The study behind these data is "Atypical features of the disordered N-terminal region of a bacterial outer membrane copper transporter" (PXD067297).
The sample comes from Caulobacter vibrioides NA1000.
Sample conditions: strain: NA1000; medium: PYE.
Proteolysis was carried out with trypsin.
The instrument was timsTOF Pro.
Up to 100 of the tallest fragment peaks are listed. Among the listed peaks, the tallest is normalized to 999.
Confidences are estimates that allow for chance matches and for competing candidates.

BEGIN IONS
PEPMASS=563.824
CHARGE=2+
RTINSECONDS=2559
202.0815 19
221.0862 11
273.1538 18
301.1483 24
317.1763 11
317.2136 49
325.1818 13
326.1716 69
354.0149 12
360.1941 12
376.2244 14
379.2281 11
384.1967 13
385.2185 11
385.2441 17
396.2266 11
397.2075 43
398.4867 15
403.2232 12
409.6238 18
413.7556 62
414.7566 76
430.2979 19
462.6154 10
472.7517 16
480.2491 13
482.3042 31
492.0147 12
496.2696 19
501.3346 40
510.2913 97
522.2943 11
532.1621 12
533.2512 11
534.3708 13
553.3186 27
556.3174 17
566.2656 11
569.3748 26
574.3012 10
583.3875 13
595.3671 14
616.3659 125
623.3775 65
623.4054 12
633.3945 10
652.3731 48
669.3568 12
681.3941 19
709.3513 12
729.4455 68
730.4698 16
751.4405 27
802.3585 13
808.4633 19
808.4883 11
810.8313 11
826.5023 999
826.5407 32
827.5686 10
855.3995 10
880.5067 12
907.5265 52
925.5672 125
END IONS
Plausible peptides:
#1 SNVPLDAILGK (99%)
Modified residues: none
Neutral mass: 1125.633 Da
Residues whose order the peaks leave open: S1-N2, L9-K11
Matched peaks: y8 826.5023, y6 616.3659, y9 925.5672, int. PLDAI 510.2913, int. PLD 326.1716, y7 729.4455, y8 2+ 413.7556, y3 317.2136, int. PLDA 397.2075, y5 501.3346, b3 301.1483, y4 430.2979, b2 202.0815, a3 273.1538, y8-H2O 808.4883